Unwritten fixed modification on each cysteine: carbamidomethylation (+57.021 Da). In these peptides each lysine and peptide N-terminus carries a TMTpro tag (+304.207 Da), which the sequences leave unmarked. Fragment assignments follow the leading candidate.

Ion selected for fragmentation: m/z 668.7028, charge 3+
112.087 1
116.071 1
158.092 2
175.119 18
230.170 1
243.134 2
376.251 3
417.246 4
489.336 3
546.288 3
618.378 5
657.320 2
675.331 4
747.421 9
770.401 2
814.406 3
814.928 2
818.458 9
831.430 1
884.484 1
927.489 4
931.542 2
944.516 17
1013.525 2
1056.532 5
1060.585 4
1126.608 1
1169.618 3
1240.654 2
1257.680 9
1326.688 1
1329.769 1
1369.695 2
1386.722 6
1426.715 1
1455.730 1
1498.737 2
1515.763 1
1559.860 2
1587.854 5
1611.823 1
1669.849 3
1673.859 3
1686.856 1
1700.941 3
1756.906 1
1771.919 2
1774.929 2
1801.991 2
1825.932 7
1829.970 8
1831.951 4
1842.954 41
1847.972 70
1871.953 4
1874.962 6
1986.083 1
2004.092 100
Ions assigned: 175.119: y(1); 417.246: y(3); 546.288: y(4); 675.331: y(5); 831.430: y(6); 944.516: y(7); 1257.680: y(10); 1386.722: y(11); 1515.763: y(12); 814.928: y(13)++; 376.251: b(1); 489.336: b(2); 618.378: b(3); 747.421: b(4); 818.458: b(5); 931.542: b(6); 1060.585: b(7); 1329.769: b(9); 1587.854: b(11); 1700.941: b(12); 1829.970: b(13); 158.092: y(1)-NH3; 657.320: y(5)-H2O; 814.406: y(6)-NH3; 927.489: y(7)-NH3; 1056.532: y(8)-NH3; 1169.618: y(9)-NH3; 1240.654: y(10)-NH3; 1369.695: y(11)-NH3; 1498.737: y(12)-NH3; 1611.823: y(13)-NH3; 1559.860: a(11); 1801.991: a(13); 2004.092: prec; 112.087: imm R-NH3
Proposed peptide: ALEEALEIREELER (99%)
Mass error: +0.3 ppm; Cleavages seen: 13 of 13; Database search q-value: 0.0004; Order not fixed by the main ion series: none

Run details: Species sampled: Python bivittatus. Experimental condition: material: heart ventricle tissue; mixed: pooled feeding timepoints (TMT multiplex). Digestion of the proteins employed trypsin. The spectra were recorded on Q Exactive HF-X. These are deconvoluted peaks, so an ion of higher charge, the precursor included, can appear at its 1+ m/z.